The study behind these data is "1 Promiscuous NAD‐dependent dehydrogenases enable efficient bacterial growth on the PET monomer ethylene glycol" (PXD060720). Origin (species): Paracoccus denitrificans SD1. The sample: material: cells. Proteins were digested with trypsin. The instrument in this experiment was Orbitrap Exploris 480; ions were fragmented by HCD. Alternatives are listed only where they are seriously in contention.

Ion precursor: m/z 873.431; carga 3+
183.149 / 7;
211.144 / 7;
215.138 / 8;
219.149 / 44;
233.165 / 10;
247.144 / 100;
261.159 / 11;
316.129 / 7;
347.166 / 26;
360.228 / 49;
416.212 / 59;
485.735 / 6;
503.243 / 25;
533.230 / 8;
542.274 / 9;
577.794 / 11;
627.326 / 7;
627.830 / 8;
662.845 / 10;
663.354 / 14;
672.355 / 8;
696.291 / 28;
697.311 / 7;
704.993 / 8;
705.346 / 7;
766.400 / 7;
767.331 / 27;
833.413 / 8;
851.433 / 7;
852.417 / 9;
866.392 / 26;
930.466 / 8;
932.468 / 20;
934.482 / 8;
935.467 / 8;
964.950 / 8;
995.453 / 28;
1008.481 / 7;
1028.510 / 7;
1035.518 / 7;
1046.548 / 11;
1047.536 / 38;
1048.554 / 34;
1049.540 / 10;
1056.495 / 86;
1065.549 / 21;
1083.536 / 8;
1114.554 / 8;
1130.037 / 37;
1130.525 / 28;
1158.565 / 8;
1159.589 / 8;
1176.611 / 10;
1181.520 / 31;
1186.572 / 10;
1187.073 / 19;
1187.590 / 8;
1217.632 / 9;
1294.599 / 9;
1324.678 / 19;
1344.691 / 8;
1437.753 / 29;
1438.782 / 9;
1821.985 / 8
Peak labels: y3 (347.166) | b8(2+) (485.735) | y5 (533.230) | b9(2+) (542.274) | b11(2+) (627.326) | b11(2+) iso1 (627.830) | b12(2+) (662.845) | y6 (696.291) | y7 (767.331) | y8 (866.392) | y9 (995.453) | b9 (1083.536) | y10 (1181.520) | y11 (1294.599) | b12 (1324.678) | b13 (1437.753)
Proposed sequence: VDLQDRQDIVAALWEVAYADGDR
Chance of being right: 0.99
Close rivals: none close
Bonds covered: 11 of 22
From protein: Co-chaperone DjlA N-terminal domain-containing protein (Pden_3707, A1B8D0)
Protein positions: 93-115
Protein's organism: Paracoccus denitrificans
Order taken from the database: V1-D8, V10-A11, A19-D20, G21-R23